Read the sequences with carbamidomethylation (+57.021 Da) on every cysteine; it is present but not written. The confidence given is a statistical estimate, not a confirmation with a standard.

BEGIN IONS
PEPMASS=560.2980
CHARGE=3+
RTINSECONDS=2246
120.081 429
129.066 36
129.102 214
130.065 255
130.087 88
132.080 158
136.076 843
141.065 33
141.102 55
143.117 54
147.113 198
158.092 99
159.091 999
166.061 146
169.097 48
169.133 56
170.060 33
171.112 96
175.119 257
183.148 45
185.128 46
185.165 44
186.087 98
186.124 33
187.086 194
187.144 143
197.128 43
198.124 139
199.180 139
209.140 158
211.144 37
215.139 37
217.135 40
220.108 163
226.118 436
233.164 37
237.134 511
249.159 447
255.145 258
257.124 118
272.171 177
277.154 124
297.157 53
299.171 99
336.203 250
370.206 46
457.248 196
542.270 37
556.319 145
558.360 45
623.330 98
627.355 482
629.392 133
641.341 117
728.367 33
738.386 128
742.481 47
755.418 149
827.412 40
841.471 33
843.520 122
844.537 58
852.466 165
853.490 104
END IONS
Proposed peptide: VHVFSAWPQAVANPR (prob. 99%)
Mods: none | Molecular formula: C78H115N23O19 | Precursor mass error: -1.1 ppm | Bonds covered: 10 of 14 | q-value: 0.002 | From protein: Methane monooxygenase/ammonia monooxygenase subunit B (LMG27198_06180, A0A9W6GU36) | Order taken from the database: V1-H2, F4-A6, A12-N13
Fragment ions: imm. F 120.081, int(AV-CO) 143.117, y1-NH3 158.092, imm. W 159.091, int(AV) 171.112, y1 175.119, int(AN) 186.087, int(PQ-CO) 198.124, a2 209.140, int(PQ) 226.118, b2 237.134, y2-NH3 255.145, y2 272.171, int(PQA) 297.157, int(QAV) 299.171, b3 336.203, int(QAVA) 370.206, y4 457.248, y5 556.319, b6-H2O 623.330, y6 627.355, b6 641.341, y7-NH3 738.386, y7 755.418, b7 827.412, y8 852.466

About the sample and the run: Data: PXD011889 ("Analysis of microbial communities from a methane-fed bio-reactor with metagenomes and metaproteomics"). Urea lysis with sonication, reduction/alkylation, two-step trypsin digestion, high-pH reverse-phase fractionation pooled into four fractions; nanoLC (EASY-nLC 1000) C18 gradient, NSI, Q Exactive Plus data-dependent MS/MS (top 20). Recorded for this sample: organism: bioreactor microbial community (Methylocystis, Pseudoxanthomonas, Meiothermus); treatment: methane with selenate as electron acceptor. Enzyme: trypsin. The spectra come from Q Exactive Plus, and fragmentation was by HCD.